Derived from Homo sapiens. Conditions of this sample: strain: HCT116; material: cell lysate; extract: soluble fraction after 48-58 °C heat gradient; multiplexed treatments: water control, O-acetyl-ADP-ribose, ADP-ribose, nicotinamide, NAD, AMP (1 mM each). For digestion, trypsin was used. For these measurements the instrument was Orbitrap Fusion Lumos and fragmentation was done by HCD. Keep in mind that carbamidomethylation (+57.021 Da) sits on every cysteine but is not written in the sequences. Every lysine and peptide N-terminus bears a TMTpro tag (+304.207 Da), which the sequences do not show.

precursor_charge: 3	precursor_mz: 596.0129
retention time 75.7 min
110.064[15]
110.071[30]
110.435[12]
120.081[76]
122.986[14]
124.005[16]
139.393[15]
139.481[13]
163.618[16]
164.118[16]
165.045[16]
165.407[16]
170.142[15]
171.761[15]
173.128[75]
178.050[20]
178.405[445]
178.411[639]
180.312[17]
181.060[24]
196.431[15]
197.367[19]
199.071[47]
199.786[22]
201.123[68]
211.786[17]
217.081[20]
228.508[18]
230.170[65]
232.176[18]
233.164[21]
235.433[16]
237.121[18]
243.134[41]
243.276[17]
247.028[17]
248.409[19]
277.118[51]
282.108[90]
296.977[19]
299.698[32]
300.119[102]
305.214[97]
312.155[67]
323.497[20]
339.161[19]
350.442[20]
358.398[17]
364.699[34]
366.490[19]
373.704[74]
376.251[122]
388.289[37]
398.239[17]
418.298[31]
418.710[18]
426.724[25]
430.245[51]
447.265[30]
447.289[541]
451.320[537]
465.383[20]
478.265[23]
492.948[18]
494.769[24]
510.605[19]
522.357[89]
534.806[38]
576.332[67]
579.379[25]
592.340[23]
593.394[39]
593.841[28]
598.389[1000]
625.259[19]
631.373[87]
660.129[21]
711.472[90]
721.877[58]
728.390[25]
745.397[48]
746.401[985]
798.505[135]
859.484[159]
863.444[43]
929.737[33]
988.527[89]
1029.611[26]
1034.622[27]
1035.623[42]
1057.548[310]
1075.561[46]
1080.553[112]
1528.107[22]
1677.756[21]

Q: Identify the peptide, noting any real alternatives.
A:
* AAPSDLESIFK (confidence 99%)

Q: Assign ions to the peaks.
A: y1+ (451.320); y2+ (598.389); y2++ (299.698); y3+ (711.472); y4+ (798.505); b1+ (376.251); b2+ (447.289); b4+ (631.373); b5+ (746.401); b6+ (859.484); b7+ (988.527); b8+ (1075.561); b5-H2O+ (728.390); b8-H2O+ (1057.548); internal-SI-CO (173.128); internal-ES-H2O (199.071); internal-SI (201.123); internal-ES (217.081); internal-LE (243.134); internal-PSD-H2O (282.108); internal-PSD (300.119); imm. F (120.081); cleaved tag (305.214)

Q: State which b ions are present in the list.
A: b1, b2, b4, b5, b6, b7 and b8.

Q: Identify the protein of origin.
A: Insulin-like growth factor 2 mRNA-binding protein 3 (IGF2BP3, O00425), residues 13 to 23.

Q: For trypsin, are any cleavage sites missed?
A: Count: 0.